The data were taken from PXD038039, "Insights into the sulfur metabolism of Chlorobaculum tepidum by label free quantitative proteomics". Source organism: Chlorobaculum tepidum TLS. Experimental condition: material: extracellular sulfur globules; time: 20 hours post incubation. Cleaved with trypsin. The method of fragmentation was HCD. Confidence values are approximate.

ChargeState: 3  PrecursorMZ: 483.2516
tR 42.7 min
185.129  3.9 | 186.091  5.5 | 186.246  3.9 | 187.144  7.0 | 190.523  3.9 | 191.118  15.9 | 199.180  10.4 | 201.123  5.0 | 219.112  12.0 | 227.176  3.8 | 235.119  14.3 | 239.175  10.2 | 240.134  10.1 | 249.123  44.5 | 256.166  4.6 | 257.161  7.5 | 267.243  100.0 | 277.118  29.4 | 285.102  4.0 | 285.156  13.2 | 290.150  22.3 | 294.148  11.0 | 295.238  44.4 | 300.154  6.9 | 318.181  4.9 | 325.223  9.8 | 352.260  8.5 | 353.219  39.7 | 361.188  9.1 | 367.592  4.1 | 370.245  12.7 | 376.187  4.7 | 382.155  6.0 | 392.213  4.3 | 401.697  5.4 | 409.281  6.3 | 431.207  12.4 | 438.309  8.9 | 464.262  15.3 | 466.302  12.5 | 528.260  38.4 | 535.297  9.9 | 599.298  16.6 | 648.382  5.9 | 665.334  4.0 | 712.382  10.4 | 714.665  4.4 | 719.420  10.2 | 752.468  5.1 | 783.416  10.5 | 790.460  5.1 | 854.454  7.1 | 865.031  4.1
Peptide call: FEVAFAALAPHM[Oxidation]K (near certain, 99%)
Modifications: oxidation on M12 | Chemical formula: C68H102N16O17S | Calculated monoisotopic mass: 1446.7330 Da | Precursor error: +0.0 ppm | Matched intensity: 48% | Backbone bonds with an ion: 9 of 12 | Neutral mass: 1446.733 Da
Annotation:
a2: 249.123
int. ALAP: 353.219
y4: 528.260
b2: 277.118
int. AFA: 290.150
y5: 599.298
y4-64: 464.262
y3: 431.207
y2: 294.148
y7: 783.416
y6: 712.382
y7-64: 719.420
y5-64: 535.297
int. AFAA: 361.188
y8: 854.454
y5(2+): 300.154
int. PHM[Oxidation]: 382.155
y6-64: 648.382
y8-64: 790.460
int. VAF: 318.181
b3: 376.187
int. AAL: 256.166
y7(2+): 392.213
b6: 665.334